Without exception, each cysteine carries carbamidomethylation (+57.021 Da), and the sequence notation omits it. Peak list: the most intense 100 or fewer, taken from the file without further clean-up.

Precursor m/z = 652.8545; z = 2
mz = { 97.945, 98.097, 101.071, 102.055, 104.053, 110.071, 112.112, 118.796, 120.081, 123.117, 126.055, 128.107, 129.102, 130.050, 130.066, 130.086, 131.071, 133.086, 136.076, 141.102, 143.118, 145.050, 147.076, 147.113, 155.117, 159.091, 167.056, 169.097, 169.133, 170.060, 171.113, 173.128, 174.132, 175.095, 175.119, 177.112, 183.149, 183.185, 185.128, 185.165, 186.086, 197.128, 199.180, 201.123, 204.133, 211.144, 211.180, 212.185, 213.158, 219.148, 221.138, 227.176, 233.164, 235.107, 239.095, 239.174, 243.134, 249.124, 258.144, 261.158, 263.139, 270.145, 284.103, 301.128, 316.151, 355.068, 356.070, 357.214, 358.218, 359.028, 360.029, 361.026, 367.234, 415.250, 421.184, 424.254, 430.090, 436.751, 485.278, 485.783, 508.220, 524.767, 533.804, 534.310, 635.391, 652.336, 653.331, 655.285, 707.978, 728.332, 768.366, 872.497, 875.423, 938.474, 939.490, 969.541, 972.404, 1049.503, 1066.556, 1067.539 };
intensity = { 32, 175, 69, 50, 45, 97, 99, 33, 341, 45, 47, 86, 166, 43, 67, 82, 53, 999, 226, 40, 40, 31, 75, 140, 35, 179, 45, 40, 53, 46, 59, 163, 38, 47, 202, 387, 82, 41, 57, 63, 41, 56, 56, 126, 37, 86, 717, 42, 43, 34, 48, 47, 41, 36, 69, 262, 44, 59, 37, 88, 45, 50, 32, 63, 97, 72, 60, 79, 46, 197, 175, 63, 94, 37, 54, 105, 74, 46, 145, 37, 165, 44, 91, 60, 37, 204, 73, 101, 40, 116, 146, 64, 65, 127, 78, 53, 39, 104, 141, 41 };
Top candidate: [Delta:H(2)C(2)]-LVQGILFSCGGK
Conf.: 0.90
Next best: -
Mods: an acetaldehyde adduct on the N-terminus | Precursor mass error: -1.1 ppm | Intensity explained: 31% | Bond coverage: 10 of 11 | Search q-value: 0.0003 | Protein match: Long-chain-fatty-acid--CoA ligase 5 (Acsl5, Q8JZR0) | Residues: 314-325 | Precursor neutral mass: 1303.694 Da | Residues the ladder does not order: L1-V2
Annotation:
m/z 211.180: a2
m/z 120.081: imm(F)
m/z 239.174: b2
m/z 129.102: y1-H2O
m/z 508.220: y5
m/z 768.366: y7
m/z 1066.556: y10
m/z 147.113: y1
m/z 938.474: y9
m/z 424.254: b4
m/z 1049.503: y10-NH3
m/z 655.285: y6
m/z 112.112: a1
m/z 367.234: b3
m/z 261.158: y3
m/z 130.086: y1-NH3
m/z 101.071: imm(Q)
m/z 421.184: y4
m/z 524.767: y10-H2O++
m/z 212.185: a2 isotope
m/z 204.133: y2

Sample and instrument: Sample from Mus musculus. Enzymatic digestion was performed using trypsin. Fragmentation was done with HCD.